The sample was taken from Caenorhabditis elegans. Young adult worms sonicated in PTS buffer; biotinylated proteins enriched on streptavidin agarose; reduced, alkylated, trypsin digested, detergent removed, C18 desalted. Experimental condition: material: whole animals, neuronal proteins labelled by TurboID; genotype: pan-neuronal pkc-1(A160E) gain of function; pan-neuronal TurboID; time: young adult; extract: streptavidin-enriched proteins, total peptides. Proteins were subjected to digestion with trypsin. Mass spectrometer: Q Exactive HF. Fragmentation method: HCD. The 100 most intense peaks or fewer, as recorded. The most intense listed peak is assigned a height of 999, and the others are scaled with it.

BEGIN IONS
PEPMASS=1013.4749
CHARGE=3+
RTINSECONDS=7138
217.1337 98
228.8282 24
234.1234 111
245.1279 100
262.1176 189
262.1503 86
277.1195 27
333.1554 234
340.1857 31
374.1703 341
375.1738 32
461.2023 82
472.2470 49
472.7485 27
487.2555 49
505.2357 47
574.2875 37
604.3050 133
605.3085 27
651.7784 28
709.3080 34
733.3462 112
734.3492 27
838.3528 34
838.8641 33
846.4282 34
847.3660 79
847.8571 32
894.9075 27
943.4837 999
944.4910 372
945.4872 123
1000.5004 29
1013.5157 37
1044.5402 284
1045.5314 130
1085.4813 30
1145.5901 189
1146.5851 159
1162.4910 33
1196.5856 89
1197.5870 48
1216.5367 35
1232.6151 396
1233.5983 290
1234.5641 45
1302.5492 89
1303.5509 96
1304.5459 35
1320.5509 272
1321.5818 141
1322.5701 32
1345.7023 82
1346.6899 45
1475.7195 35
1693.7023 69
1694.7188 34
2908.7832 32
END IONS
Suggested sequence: NFAFGNADHSTASPFEISTTPIEVNESR, probability 99%
Modified residues: none | Molecular formula: C132H196N36O47 | Calculated mass: 3037.4054 Da | Mass error: -0.8 ppm | Matched intensity: 81% | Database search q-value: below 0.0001 | Source protein: AMP deaminase (ampd-1, A0A2C9C377) | Protein's organism: Caenorhabditis elegans | Order taken from the database: N1-F2, F4-T11, A12-S13, F15-E16, N25-E26, S27-R28
Annotation: a2 (234.12); y2-NH3 (245.13); b2 (262.12); y2 (262.15); int(FE) (277.12); b3 (333.16); int(PIE) (340.19); y3-NH3 (374.17); y3-NH3 iso1 (375.17); int(SPFE) (461.20); y8(2+) (472.25); y8(2+) iso1 (472.75); int(PFEI) (487.26); y4 (505.24); int(PFEIS) (574.29); y5 (604.31); y5 iso1 (605.31); b13-H2O(2+) (651.78); b14(2+) (709.31); y6 (733.35); y6 iso1 (734.35); b16-H2O(2+) (838.35); y7 (846.43); b16(2+) (847.37); b17-H2O(2+) (894.91); y8 (943.48); y8 iso1 (944.49); y8 iso2 (945.49); y9 (1044.54); y10 (1145.59); y10 iso1 (1146.59); b11 (1162.49); y11 (1232.62); b13-H2O (1302.55); b13-NH3 (1303.55); b13-NH3 iso1 (1304.55); b13 (1320.55); y12 (1345.70); b16 (1693.70); b16 iso1 (1694.72)